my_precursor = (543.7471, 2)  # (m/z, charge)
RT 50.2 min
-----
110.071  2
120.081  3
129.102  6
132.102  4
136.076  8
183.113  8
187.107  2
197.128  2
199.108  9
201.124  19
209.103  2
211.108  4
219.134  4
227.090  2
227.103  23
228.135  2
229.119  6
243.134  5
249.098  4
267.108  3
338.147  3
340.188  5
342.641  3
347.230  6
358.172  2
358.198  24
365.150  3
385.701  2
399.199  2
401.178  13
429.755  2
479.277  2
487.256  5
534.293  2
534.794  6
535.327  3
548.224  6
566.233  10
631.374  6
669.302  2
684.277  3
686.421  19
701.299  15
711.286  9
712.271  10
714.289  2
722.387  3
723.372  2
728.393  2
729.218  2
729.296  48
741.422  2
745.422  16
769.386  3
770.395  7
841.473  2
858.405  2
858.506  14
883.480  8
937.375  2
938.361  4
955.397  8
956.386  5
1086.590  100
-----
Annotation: 132.102 = y1; 358.198 = y3; 267.108 = b2; 338.147 = b3; 566.233 = b5; 729.296 = b6; 365.150 = b6^2; 955.397 = b8; 243.134 = y2-H2O; 340.188 = y3-H2O; 249.098 = b2-H2O; 548.224 = b5-H2O; 711.286 = b6-H2O; 712.271 = b6-NH3; 937.375 = b8-H2O; 938.361 = b8-NH3; 701.299 = a6; 110.071 = H immonium; 136.076 = Y immonium
Proposed sequence: EHANNYPEI [0.99]
Modifications: none
Formula: C47H67N13O17
Monoisotopic mass: 1085.4778 Da
Precursor mass error: +1.7 ppm
Bonds covered: 5 of 8
Protein match: Transmembrane emp24 domain-containing protein 4 (TMED4, Q7Z7H5)
Location: 139-147
Organism: Homo sapiens
Residues whose order the peaks leave open: E1-H2, P7-E8
Further peaks fit a co-eluting peptide: EVINGNIKTV, 2+, precursor 543.81. Ions: 219.134 = y2; 229.119 = b2; 347.230 = y3; 631.374 = y6; 745.422 = y7; 858.506 = y8

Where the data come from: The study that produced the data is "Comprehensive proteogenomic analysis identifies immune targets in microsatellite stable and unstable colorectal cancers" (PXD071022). This sample is of Homo sapiens origin. HLA class I immunopeptidomics of primary colorectal tumours was combined with matched RNA-seq. The aim was to find tumour-associated and aberrantly expressed tumour-specific antigens, and to test whether microsatellite-stable tumours are antigen poor compared with microsatellite-unstable ones. Each tumour gave one immunoprecipitation, injected twice. Experimental condition: material: primary tumor tissue (colon); clinical group: colorectal adenocarcinoma; extract: HLA class I peptides (W6/32 immunoprecipitation). Proteolytic digestion was not part of the sample preparation. Acquisition instrument: Orbitrap Ascend.